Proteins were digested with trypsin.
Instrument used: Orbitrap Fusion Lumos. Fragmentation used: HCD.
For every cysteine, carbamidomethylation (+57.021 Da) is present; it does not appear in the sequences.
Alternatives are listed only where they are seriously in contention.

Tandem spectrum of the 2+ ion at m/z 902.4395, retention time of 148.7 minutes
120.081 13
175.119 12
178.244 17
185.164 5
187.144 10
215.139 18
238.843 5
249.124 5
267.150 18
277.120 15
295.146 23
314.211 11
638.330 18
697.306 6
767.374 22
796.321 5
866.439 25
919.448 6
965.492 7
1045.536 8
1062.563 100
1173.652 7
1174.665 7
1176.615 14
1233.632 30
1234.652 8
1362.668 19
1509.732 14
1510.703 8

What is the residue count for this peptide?
15 residues.

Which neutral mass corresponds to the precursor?
Mass (neutral) 1802.864 Da, computed as (m/z − 1.00728) × 2.

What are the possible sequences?
1. FFFEGNPVVESFTQR | 99%

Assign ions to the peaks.
175.119 is y1 +R, 638.330 is y5, 767.374 is y6 +E, 866.439 is y7 +V, 1062.563 is y9 +PV, 1176.615 is y10 +N, 1233.632 is y11 +G, 1362.668 is y12 +E, 1509.732 is y13 +F, 295.146 is b2 +FF, 1045.536 is y9-17, 267.150 is a2, 249.124 is int FT, 277.120 is int FE, 120.081 is immonium F

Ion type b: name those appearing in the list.
b2.